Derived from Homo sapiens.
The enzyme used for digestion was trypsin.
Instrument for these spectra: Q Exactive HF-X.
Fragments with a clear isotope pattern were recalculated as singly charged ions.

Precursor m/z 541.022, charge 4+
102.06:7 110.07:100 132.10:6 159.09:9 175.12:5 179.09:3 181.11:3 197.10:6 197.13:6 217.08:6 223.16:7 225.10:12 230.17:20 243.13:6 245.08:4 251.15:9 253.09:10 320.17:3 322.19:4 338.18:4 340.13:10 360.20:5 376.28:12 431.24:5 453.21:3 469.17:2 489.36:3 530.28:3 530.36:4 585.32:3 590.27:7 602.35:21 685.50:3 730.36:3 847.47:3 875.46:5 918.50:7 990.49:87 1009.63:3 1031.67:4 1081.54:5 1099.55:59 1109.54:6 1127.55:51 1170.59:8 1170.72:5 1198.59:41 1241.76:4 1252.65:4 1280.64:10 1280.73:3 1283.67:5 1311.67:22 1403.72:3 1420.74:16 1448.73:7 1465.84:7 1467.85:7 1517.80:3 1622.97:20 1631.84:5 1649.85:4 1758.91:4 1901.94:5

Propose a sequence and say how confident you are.
(tmt)-RTDLC(cam)DHALHISHDEL (0.99)

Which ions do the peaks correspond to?
* 132.10 = y1
* 602.35 = b3
* 875.46 = b5
* 990.49 = b6
* 1127.55 = b7
* 1198.59 = b8
* 1311.67 = b9
* 1448.73 = b10
* 243.13 = y2-18
* 585.32 = b3-17
* 1109.54 = b7-18
* 847.47 = a5
* 1099.55 = a7
* 1170.59 = a8
* 1283.67 = a9
* 1420.74 = a10
* 197.10 = internal SH-28
* 217.08 = internal TD
* 223.16 = internal LH-28
* 225.10 = internal SH
* 245.08 = internal DE
* 251.15 = internal LH
* 253.09 = internal DH
* 320.17 = internal HIS-18
* 322.19 = internal HAL
* 338.18 = internal HIS
* 340.13 = internal SHD
* 453.21 = internal ISHD
* 469.17 = internal SHDE
* 102.06 = imm(E)
* 110.07 = imm(H)
* 230.17 = tag ion

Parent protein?
Protein canopy homolog 2 (CNPY2, Q9Y2B0), residues 167 to 182.

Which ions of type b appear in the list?
b3, b5, b6, b7, b8, b9 and b10.